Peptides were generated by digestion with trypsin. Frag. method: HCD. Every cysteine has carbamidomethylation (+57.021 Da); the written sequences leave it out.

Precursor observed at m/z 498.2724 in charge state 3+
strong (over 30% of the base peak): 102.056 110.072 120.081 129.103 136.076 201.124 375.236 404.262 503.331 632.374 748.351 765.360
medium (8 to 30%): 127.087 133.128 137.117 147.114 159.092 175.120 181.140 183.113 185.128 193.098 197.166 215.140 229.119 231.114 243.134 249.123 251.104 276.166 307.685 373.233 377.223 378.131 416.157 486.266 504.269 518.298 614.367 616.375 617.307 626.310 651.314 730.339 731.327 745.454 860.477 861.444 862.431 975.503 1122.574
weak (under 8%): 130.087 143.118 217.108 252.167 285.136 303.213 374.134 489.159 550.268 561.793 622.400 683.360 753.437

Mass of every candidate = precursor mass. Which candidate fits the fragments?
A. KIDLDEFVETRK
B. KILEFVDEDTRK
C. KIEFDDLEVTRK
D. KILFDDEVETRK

KIEFDDLEVTRK, candidate C. b and y ions matched to peaks: 6 for A, 5 for B, 16 for C and 6 for D.

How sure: 0.99
Identified fragments:
147.114 → y1+
303.213 → y2+
404.262 → y3+
503.331 → y4+
252.167 → y4++
632.374 → y5+
745.454 → y6+
373.233 → y6++
860.477 → y7+
975.503 → y8+
1122.574 → y9+
561.793 → y9++
626.310 → y10++
518.298 → b4+
748.351 → b6+
861.444 → b7+
129.103 → y1-H2O+
130.087 → y1-NH3+
614.367 → y5-H2O+
307.685 → y5-H2O++
617.307 → y10-H2O++
730.339 → b6-H2O+
731.327 → b6-NH3+
183.113 → int. VT-H2O
201.124 → int. VT
215.140 → int. IE-CO
229.119 → int. DL
243.134 → int. IE
378.131 → int. FDD
486.266 → int. EVTR
102.056 → imm. E
120.081 → imm. F